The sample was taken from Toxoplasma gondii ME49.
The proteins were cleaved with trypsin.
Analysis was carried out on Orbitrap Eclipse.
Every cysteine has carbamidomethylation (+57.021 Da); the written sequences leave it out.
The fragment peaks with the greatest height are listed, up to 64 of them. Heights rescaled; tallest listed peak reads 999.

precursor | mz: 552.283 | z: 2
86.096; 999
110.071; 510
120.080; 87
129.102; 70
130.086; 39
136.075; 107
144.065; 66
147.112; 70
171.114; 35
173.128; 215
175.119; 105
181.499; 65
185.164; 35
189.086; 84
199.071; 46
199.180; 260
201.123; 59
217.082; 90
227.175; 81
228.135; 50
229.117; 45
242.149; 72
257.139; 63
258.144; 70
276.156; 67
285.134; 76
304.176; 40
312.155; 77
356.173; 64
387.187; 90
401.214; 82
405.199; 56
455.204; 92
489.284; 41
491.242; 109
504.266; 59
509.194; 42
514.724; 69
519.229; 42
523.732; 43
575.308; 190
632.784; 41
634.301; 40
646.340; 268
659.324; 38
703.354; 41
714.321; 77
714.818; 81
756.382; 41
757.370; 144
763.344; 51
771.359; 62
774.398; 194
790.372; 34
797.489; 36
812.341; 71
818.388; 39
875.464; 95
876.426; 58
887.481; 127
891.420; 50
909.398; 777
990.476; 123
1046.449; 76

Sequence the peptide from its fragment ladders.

Neutral precursor mass: 1102.551 Da, from m/z 552.283 at charge 2+.

Reading from the C-terminal end, the y series starts at water plus a proton (19.018):
y1 147.112: +128.094 = K
y2 276.156: +129.044 = E
y3 405.199: +129.043 = E
y4 504.266: +99.067 = V
y5 575.308: +71.042 = A
y6 646.340: +71.032 = A
y7 774.398: +128.058 = Q
y8 887.481: +113.083 = L/I
MH+ minus the last y ion: 216.08 = maybe D + T, or E + S; order not shown

Reading, N- to C-terminus: (216.08 Da)LQAAVEEK (unresolved stretches are given as masses). Each L may be isoleucine.

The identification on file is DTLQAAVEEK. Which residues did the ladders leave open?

DT weighs 216.075, for the gap of 216.08.
Calculated mass 1102.551 Da; observed 1102.551 Da.

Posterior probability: 99%
Annotation: 86.096: imm L/I | 129.102: y1-H2O | 130.086: y1-NH3 | 147.112: y1 | 189.086: a2 | 199.071: b2-H2O | 217.082: b2 | 242.149: internal-AAV | 258.144: y2-H2O | 276.156: y2 | 312.155: b3-H2O | 387.187: y3-H2O | 405.199: y3 | 504.266: y4 | 575.308: y5 | 646.340: y6 | 756.382: y7-H2O | 757.370: y7-NH3 | 774.398: y7 | 887.481: y8